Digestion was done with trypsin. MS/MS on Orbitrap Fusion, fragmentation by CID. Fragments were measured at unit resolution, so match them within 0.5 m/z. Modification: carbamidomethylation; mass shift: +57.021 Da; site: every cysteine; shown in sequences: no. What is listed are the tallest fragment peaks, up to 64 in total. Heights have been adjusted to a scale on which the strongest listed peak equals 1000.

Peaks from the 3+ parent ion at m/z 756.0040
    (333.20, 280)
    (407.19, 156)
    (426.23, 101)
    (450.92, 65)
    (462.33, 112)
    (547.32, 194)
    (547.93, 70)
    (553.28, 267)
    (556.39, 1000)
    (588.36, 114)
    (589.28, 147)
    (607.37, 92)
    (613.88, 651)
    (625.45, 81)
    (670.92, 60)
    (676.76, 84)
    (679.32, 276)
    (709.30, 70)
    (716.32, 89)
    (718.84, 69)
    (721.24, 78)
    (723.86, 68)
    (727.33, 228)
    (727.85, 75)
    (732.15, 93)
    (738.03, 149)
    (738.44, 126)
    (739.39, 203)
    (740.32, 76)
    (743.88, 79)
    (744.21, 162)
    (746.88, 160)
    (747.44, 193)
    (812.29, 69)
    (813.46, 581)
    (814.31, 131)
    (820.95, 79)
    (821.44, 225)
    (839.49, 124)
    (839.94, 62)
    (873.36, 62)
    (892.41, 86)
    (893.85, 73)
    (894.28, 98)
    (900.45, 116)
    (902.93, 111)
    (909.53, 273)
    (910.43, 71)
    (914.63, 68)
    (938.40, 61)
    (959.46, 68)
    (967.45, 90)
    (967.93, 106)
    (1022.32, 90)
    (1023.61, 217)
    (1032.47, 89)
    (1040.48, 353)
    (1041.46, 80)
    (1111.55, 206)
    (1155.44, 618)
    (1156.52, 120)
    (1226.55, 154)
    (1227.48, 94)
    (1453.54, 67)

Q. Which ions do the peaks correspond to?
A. 333.20 -> y3 +GTR, 553.28 -> y5 +GY, 716.32 -> y6 +Y, 813.46 -> y7 +P, 407.19 -> y7++, 900.45 -> y8 +S, 450.92 -> y8++, 1111.55 -> y10 +PN, 556.39 -> y10++, 1226.55 -> y11 +D, 613.88 -> y11++, 679.32 -> y12++ +M, 821.44 -> y15++ +NGL, 902.93 -> y16++ +Y, 938.40 -> y17++ +A, 1032.47 -> y19++ +TS, 462.33 -> b5, 739.39 -> b7 +YN, 909.53 -> b9 +GL, 1040.48 -> b10 +M, 1155.44 -> b11 +D, 1453.54 -> b14 +PNS, 967.45 -> b18++, 547.32 -> y10-H2O++, 812.29 -> y15-H2O++, 893.85 -> y16-H2O++, 1023.61 -> y19-H2O++, 607.37 -> b6-H2O, 721.24 -> b7-H2O, 892.41 -> b9-NH3, 740.32 -> b7 13C, 814.31 -> y7 13C, 910.43 -> b9 13C, 1041.46 -> b10 13C, 1156.52 -> b11 13C, 1227.48 -> y11 13C

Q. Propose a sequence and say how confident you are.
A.
  TTTSAYNGLMDPNSPYGYGTR (confidence 0.99)

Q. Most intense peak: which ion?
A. It is y10++ at m/z 556.39: the last 10 residues (PNSPYGYGTR), charge 2+.

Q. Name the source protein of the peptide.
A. Uncharacterized protein (AB1Y20_014688, A0AB34IBK7), residues 84 to 104.

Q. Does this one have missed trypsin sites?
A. Zero.

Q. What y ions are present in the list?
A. y3, y5, y6, y7, y8, y10, y11, y12, y15, y16, y17 and y19.